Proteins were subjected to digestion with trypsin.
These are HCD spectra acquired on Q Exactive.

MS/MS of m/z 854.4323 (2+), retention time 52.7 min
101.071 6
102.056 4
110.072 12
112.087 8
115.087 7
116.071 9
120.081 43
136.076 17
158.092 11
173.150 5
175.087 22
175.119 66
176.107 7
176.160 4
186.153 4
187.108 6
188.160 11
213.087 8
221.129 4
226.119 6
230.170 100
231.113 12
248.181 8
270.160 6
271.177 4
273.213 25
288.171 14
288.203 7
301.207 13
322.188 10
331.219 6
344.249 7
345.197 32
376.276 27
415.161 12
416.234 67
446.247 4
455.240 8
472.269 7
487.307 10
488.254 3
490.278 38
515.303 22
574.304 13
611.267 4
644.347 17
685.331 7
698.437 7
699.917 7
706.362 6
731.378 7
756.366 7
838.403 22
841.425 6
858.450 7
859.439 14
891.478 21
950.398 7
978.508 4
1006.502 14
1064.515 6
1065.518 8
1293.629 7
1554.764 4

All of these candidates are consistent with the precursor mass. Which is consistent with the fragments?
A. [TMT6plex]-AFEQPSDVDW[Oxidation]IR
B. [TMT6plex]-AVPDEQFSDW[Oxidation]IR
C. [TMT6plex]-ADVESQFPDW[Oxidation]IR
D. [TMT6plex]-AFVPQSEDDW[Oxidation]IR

Chosen: C ([TMT6plex]-ADVESQFPDW[Oxidation]IR). b and y ions with a match: 4 for A, 4 for B, 11 for C and 4 for D.

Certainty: 0.90
Fragment assignments: 101.071 (imm. Q); 102.056 (imm. E); 112.087 (imm. R-NH3); 120.081 (imm. F); 158.092 (y1-NH3); 175.119 (y1); 213.087 (internal PD); 230.170 (whole tag); 271.177 (y2-NH3); 273.213 (a1); 288.203 (y2); 301.207 (b1); 415.161 (internal PDW[Oxidation]); 416.234 (b2); 472.269 (y3-H2O); 487.307 (a3); 490.278 (y3); 515.303 (b3); 644.347 (b4); 685.331 (y5-NH3); 731.378 (b5); 841.425 (b6-H2O); 859.439 (b6); 978.508 (a7); 1006.502 (b7); 1064.515 (y8); 1065.518 (y8+i)